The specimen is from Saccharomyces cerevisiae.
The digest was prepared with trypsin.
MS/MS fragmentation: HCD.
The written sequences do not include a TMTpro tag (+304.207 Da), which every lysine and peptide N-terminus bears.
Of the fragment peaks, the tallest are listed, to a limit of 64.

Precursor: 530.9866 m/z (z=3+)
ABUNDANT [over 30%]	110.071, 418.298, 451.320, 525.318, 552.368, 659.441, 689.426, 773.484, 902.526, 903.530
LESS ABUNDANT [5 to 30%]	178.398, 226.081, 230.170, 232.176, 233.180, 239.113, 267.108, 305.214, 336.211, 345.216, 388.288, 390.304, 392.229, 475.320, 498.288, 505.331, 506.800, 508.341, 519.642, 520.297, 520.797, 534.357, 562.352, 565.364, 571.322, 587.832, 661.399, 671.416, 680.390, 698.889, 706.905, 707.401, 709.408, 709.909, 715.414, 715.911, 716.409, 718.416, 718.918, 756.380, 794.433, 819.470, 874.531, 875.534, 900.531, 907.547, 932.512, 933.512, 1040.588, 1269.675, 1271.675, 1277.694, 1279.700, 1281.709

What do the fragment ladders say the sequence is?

The precursor sits at m/z 530.9866 with charge 3+, so the neutral mass is 1589.938 Da.

y series, read from the C-terminus, starting from water plus a proton (19.018):
y1 451.320: +432.302 = K(+304.21)
y2 552.368: +101.048 = T
y3 689.426: +137.058 = H
y5 932.512: +243.086 = a mass that would fit D + Q, or E + N, or G + W
From the last y ion to the intact peptide (MH+): 658.43 = a gap that this step does not resolve

Series: b; read from: N-terminus; start: a proton (1.007):
b1 418.298: +417.291 = L/I with the terminal +304.21
b3 659.441: +241.143 = a mass that would fit L/I + Q
b4 773.484: +114.043 = N
b5 902.526: +129.042 = E
Step from the final b ion to the whole peptide (MH+ - H2O): 670.41 = a gap that this step does not resolve

Together the steps give L[gap 241.143]NEHTK, with each open stretch written as its mass. Each L may be isoleucine.

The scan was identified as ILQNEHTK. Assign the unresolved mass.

LQ weighs 241.143, for the gap of 241.143.
Calculated mass 1589.939 Da; observed 1589.938 Da.

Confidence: very high, 99%
Fragment annotation:
110.071	imm H
239.113	int(HT)
267.108	int(EH)
305.214	cleaved tag
336.211	y3-H2O^2+
345.216	y3^2+
390.304	a1
418.298	b1
451.320	y1
520.297	b6^2+
534.357	y2-H2O
552.368	y2
659.441	b3
671.416	y3-H2O
689.426	y3
773.484	b4
874.531	a5
902.526	b5
932.512	y5
933.512	y5 iso1